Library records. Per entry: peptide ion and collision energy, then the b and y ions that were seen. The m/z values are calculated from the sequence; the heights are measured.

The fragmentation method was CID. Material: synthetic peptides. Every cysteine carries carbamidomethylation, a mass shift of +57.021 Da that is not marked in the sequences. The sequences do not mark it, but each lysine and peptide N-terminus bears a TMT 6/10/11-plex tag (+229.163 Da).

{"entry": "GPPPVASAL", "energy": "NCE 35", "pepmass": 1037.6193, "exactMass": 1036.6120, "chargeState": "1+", "peaks": [[384.24, 4, "b2"], [481.30, 1, "b3"], [557.33, 4, "y6"], [654.38, 23, "y7"], [677.42, 34, "b5"], [748.46, 45, "b6"], [751.43, 100, "y8"], [835.49, 37, "b7"], [906.52, 45, "b8"]]}

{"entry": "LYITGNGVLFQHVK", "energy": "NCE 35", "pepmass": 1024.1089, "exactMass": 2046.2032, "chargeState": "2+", "peaks": [[343.25, 35, "b1"], [376.28, 68, "y1"], [475.34, 62, "y2"], [506.32, 100, "b2"], [578.86, 2, "y8 2+"], [612.40, 66, "y3"], [619.40, 69, "b3"], [635.88, 1, "y9 2+"], [664.39, 2, "y10 2+"], [714.91, 11, "y11 2+"], [720.45, 52, "b4"], [740.46, 29, "y4"], [771.45, 7, "y12 2+"], [777.47, 28, "b5"], [786.94, 17, "b12 2+"], [836.47, 14, "b13 2+"], [852.99, 34, "y13 2+"], [887.53, 68, "y5"], [891.51, 54, "b6"], [948.54, 51, "b7"], [1000.61, 91, "y6"], [1047.60, 70, "b8"], [1099.68, 14, "y7"], [1156.70, 50, "y8"], [1160.69, 71, "b9"], [1270.75, 29, "y9"], [1307.76, 39, "b10"], [1327.77, 63, "y10"], [1428.82, 86, "y11"], [1435.81, 46, "b11"], [1541.90, 37, "y12"], [1572.87, 33, "b12"], [1671.94, 37, "b13"], [1704.96, 38, "y13"]]}

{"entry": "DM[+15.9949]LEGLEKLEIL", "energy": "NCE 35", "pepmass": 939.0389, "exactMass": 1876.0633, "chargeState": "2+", "peaks": [[345.20, 13, "b1"], [487.31, 1, "y4"], [492.23, 3, "b2"], [572.36, 4, "y8 2+"], [605.32, 3, "b3"], [693.43, 5, "y10 2+"], [695.89, 14, "b8 2+"], [734.36, 13, "b4"], [752.43, 23, "b9 2+"], [766.94, 3, "y11 2+"], [791.38, 3, "b5"], [816.95, 100, "b10 2+"], [844.57, 22, "y5"], [873.49, 97, "b11 2+"], [904.46, 6, "b6"], [973.61, 6, "y6"], [1033.51, 7, "b7"], [1086.70, 4, "y7"], [1143.72, 20, "y8"], [1272.76, 9, "y9"], [1385.85, 5, "y10"], [1503.85, 2, "b9"], [1532.88, 8, "y11"], [1632.89, 2, "b10"]]}

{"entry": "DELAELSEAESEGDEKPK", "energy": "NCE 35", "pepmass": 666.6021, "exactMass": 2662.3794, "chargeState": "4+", "peaks": [[358.89, 4, "y5 3+"], [376.28, 25, "y1"], [415.80, 8, "y3 2+"], [473.33, 100, "y2"], [474.24, 25, "b2"], [480.32, 8, "y4 2+"], [492.94, 2, "y9 3+"], [537.83, 8, "y5 2+"], [566.34, 42, "y6 2+"], [587.32, 6, "b3"], [588.64, 6, "y12 3+"], [626.33, 8, "y13 3+"], [630.86, 35, "y7 2+"], [658.36, 35, "b4"], [674.38, 17, "y8 2+"], [693.03, 2, "y15 3+"], [730.72, 12, "y16 3+"], [738.90, 25, "y9 2+"], [774.42, 83, "y10 2+"], [787.40, 17, "b5"], [830.59, 4, "y3"], [838.94, 10, "y11 2+"], [882.46, 6, "y12 2+"], [900.49, 15, "b6"], [987.52, 10, "b7"], [1095.58, 4, "y16 2+"], [1116.56, 8, "b8"], [1187.60, 4, "b9"], [1316.64, 4, "b10"]]}

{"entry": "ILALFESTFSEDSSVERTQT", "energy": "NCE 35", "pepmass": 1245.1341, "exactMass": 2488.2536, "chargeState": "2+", "peaks": [[456.34, 29, "b2"], [505.27, 12, "y4"], [527.38, 42, "b3"], [634.32, 8, "y5"], [640.46, 42, "b4"], [733.38, 4, "y6"], [787.53, 29, "b5"], [820.42, 12, "y7"], [851.87, 4, "y15 2+"], [907.45, 100, "y8"], [916.57, 54, "b6"], [1003.60, 33, "b7"], [1017.47, 8, "y18 2+"], [1022.47, 29, "y9"], [1071.05, 21, "b17 2+"], [1074.01, 8, "y19 2+"], [1104.65, 21, "b8"], [1121.58, 29, "b18 2+"], [1185.60, 67, "b19 2+"], [1238.55, 8, "y11"], [1338.75, 12, "b10"], [1385.62, 50, "y12"], [1467.79, 4, "b11"], [1486.67, 21, "y13"], [1573.70, 67, "y14"], [1582.82, 79, "b12"], [1669.85, 8, "b13"], [1702.74, 33, "y15"], [1756.88, 4, "b14"], [1849.81, 42, "y16"], [1855.95, 4, "b15"], [1962.89, 25, "y17"], [1985.00, 12, "b16"]]}

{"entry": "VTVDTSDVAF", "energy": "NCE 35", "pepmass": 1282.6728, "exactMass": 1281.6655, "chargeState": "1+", "peaks": [[430.29, 3, "b2"], [529.35, 6, "b3"], [644.38, 36, "b4"], [745.43, 7, "b5"], [832.46, 7, "b6"], [853.39, 7, "y8"], [947.49, 100, "b7"], [1046.56, 77, "b8"], [1117.59, 75, "b9"]]}

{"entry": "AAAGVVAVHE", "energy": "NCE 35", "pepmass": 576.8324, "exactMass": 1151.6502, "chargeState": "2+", "peaks": [[285.12, 39, "y2"], [301.21, 2, "b1"], [372.24, 1, "b2"], [384.19, 8, "y3"], [443.28, 2, "b3"], [455.22, 8, "y4"], [500.30, 4, "b4"], [503.31, 61, "b9 2+"], [554.29, 4, "y5"], [599.37, 19, "b5"], [698.44, 21, "b6"], [710.38, 1, "y7"], [769.48, 45, "b7"], [868.55, 100, "b8"]]}

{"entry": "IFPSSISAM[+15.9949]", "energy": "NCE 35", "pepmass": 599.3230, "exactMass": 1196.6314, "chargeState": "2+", "peaks": [[237.09, 16, "y2"], [324.12, 42, "y3"], [343.25, 7, "b1"], [437.21, 11, "y4"], [490.32, 20, "b2"], [524.24, 36, "y5"], [587.38, 2, "b3"], [611.27, 1, "y6"], [674.41, 5, "b4"], [708.32, 17, "y7"], [761.44, 11, "b5"], [855.39, 6, "y8"], [874.52, 100, "b6"], [961.56, 37, "b7"], [1032.59, 94, "b8"]]}

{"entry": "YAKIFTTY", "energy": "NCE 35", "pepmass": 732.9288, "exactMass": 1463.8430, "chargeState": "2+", "peaks": [[283.13, 2, "y2"], [393.23, 11, "b1"], [464.27, 7, "b2"], [467.81, 44, "b4 2+"], [541.34, 50, "b5 2+"], [591.87, 100, "b6 2+"], [642.39, 84, "b7 2+"], [644.33, 1, "y5"], [821.53, 8, "b3"], [934.61, 7, "b4"], [1001.59, 8, "y6"], [1072.62, 15, "y7"], [1081.68, 7, "b5"], [1182.73, 3, "b6"]]}

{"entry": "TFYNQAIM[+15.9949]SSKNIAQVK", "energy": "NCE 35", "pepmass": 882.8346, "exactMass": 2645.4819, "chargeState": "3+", "peaks": [[376.28, 50, "y1"], [674.44, 50, "y4"], [716.95, 25, "y9 2+"], [847.01, 25, "y11 2+"], [954.49, 50, "b6"], [1022.55, 25, "b14 2+"], [1086.58, 25, "b15 2+"], [1136.11, 25, "b16 2+"], [1214.61, 100, "b8"]]}

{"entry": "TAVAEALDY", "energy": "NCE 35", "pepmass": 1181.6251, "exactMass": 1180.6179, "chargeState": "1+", "peaks": [[402.26, 10, "b2"], [501.32, 23, "b3"], [572.36, 18, "b4"], [701.40, 48, "b5"], [772.44, 60, "b6"], [885.52, 41, "b7"], [1000.55, 100, "b8"]]}

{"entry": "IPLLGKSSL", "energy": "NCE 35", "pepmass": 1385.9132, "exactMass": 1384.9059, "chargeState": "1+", "peaks": [[553.39, 3, "b3"], [663.42, 2, "y4"], [666.48, 4, "b4"], [720.45, 7, "y5"], [723.50, 2, "b5"], [833.53, 6, "y6"], [1043.67, 100, "y8"], [1080.75, 17, "b6"], [1167.79, 9, "b7"], [1254.82, 7, "b8"]]}

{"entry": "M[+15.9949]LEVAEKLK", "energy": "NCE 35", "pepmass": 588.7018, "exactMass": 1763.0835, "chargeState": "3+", "peaks": [[376.28, 27, "y1"], [377.21, 12, "b1"], [423.81, 100, "y3 2+"], [488.33, 19, "y4 2+"], [489.36, 23, "y2"], [490.29, 6, "b2"], [523.85, 19, "y5 2+"], [573.39, 45, "y6 2+"], [619.33, 11, "b3"], [637.91, 36, "y7 2+"], [694.91, 83, "b8 2+"], [718.40, 6, "b4"], [789.44, 5, "b5"], [846.62, 3, "y3"], [918.48, 12, "b6"], [975.66, 3, "y4"], [1046.70, 2, "y5"], [1387.89, 2, "y8"]]}